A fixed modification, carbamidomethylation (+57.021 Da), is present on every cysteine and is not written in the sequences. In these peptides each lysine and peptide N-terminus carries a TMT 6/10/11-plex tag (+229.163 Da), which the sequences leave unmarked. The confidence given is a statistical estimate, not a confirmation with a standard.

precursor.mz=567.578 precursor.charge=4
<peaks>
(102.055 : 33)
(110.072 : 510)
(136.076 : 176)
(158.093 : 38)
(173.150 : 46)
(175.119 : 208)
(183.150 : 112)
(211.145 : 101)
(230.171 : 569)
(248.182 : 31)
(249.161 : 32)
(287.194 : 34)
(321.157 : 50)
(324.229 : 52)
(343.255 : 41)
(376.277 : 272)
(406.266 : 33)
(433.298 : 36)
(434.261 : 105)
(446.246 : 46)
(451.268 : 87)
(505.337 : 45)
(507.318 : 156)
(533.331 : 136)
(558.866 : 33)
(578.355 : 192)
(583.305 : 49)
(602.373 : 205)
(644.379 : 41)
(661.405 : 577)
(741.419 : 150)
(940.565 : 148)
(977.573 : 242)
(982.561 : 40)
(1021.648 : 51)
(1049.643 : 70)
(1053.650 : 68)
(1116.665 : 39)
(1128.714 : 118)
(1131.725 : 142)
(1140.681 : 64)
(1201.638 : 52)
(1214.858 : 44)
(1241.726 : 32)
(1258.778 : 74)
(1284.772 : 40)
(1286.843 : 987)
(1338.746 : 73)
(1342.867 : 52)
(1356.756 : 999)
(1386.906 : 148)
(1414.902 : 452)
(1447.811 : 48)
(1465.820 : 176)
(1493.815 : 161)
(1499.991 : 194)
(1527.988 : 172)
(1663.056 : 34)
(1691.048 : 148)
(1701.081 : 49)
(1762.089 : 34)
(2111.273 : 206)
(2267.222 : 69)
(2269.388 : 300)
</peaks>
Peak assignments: 175.119 y1 | 451.268 y3 | 661.405 y5 | 446.246 b2 | 583.305 b3 | 940.565 b4 | 1053.650 b5 | 1140.681 b6 | 1241.726 b7 | 1356.756 b8 | 1493.815 b9 | 158.093 y1-17 | 321.157 y2-17 | 644.379 y5-17 | 1338.746 b8-18 | 1465.820 a9 | 324.229 internal-IPI | 102.055 imm. E | 110.072 imm. H | 136.076 imm. Y | 230.171 whole tag
Sequence: SEHKLSTDHIPILYR
ID confidence: 99%
Modifications: only the fixed ones
Elemental formula: C97[13C]8H169N25[15N]2O28
Theoretical neutral mass: 2266.2839 Da
Intensity explained: 43%
Protein: Glutamine--fructose-6-phosphate aminotransferase [isomerizing] 1 (GFPT1, Q06210)
Neutral mass: 2266.283 Da
Order not fixed by the main ion series: S1-E2, P11-I12, L13-Y14

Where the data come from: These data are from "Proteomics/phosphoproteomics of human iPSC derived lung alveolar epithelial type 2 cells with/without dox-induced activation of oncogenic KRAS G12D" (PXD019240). The sample comes from Homo sapiens. Sample conditions: strain: iPSC line with NKX2-1 GFP and SFTPC tdTomato reporters; material: iPSC-derived alveolar epithelial type 2 cells; genotype: doxycycline-inducible KRAS G12D in AAVS1; extract: whole proteome; tmt mix: doxycycline vs vehicle. Digestion protease: trypsin. What were the spectra measured on? Q Exactive HF-X. Where isotope peaks gave a fragment's charge, it was converted to its singly charged m/z.